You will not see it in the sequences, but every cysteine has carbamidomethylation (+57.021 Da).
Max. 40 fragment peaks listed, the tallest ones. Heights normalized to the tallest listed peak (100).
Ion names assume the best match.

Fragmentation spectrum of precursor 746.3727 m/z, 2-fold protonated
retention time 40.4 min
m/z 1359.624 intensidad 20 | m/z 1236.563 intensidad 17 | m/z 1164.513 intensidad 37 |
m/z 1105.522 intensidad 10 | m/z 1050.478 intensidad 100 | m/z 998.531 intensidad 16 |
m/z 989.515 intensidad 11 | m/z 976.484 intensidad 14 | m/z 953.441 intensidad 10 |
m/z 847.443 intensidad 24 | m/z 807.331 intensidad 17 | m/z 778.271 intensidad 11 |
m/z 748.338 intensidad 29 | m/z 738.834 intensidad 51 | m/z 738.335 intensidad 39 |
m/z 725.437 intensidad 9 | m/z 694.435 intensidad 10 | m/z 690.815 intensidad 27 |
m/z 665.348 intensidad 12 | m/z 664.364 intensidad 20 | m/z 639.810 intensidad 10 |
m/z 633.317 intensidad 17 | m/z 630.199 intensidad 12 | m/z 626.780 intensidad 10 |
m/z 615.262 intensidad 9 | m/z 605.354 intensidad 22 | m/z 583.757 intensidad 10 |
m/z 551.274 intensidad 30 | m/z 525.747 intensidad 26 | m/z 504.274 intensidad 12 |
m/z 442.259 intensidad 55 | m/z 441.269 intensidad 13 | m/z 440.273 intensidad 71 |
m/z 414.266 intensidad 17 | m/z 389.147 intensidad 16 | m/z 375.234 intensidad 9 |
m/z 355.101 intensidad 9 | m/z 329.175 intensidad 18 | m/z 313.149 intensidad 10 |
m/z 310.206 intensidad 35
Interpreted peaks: 551.274 y5 | 664.364 y6 +I | 953.441 y8 +CE | 1050.478 y9 +P | 525.747 y9++ | 1164.513 y10 +N | 442.259 b4 | 310.206 b3-H2O | 414.266 a4 | 329.175 int. TIN
Shortlist: {"LTINPCEISGYPK": "very likely"}
PTMs: only the fixed ones | Precursor mass error: -8.8 ppm | Intensity explained: 39% | Cleavages seen: 5 of 12 | Precursor neutral mass: 1490.731 Da | Order not shown by the fragments: L1-I3, C6-E7, S9-K13

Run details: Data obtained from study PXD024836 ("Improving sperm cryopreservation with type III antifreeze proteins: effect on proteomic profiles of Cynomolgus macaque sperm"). Sample details: organism: Macaca fascicularis; material: sperm. Enzymatic digestion was performed using trypsin. Spectra were acquired on timsTOF Pro.